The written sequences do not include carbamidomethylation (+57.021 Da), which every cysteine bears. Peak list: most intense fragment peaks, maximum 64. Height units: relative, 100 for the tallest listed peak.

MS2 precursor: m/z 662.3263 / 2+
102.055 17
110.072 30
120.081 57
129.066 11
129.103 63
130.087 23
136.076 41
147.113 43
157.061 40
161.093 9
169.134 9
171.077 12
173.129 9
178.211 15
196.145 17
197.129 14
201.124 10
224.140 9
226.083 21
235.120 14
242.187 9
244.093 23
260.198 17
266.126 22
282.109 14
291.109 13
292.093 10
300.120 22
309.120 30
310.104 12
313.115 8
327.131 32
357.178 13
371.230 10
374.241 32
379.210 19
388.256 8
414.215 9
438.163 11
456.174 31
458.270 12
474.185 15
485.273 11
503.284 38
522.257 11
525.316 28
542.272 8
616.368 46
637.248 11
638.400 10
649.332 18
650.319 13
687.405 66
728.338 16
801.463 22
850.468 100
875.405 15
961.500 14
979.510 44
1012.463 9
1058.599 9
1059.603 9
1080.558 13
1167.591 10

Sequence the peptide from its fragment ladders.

The neutral mass is 1322.638 Da for the 2+ precursor at m/z 662.3263.

y series (read from the C-terminus; start 19.018, water plus a proton):
y1 147.113: +128.095 = K
y2 260.198: +113.085 = L/I
y3 374.241: +114.043 = N
y4 503.284: +129.043 = E
y5 616.368: +113.084 = L/I
y6 687.405: +71.037 = A
y7 850.468: +163.063 = Y
y8 979.510: +129.042 = E
y9 1080.558: +101.048 = T
y10 1167.591: +87.033 = S
Spacing between the final y ion and MH+: 156.05 = N with the terminal +42.01

Reading the b ions from the N-terminus, with a proton (1.007) as the start:
b1 157.061: +156.054 = N with the terminal +42.01
b2 244.093: +87.032 = S
b4 474.185: +230.092 = perhaps E + T, or M + V (order unknown)
b5 637.248: +163.063 = Y

(+42.01)-NSTEYAIENLK is the matched peptide, and its calculated mass is 1322.635 Da. Caveat: nothing in these steps tells L from I.

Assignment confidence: 0.99
Annotation:
* 102.055 = imm E
* 129.066 = a1
* 129.103 = y1-18
* 130.087 = y1-17
* 136.076 = imm Y
* 147.113 = y1
* 157.061 = b1
* 226.083 = b2-18
* 242.187 = y2-18
* 244.093 = b2
* 260.198 = y2
* 327.131 = b3-18
* 357.178 = internal-IEN
* 374.241 = y3
* 456.174 = b4-18
* 474.185 = b4
* 485.273 = y4-18
* 503.284 = y4
* 616.368 = y5
* 637.248 = b5
* 687.405 = y6
* 850.468 = y7
* 961.500 = y8-18
* 979.510 = y8
* 1080.558 = y9
* 1167.591 = y10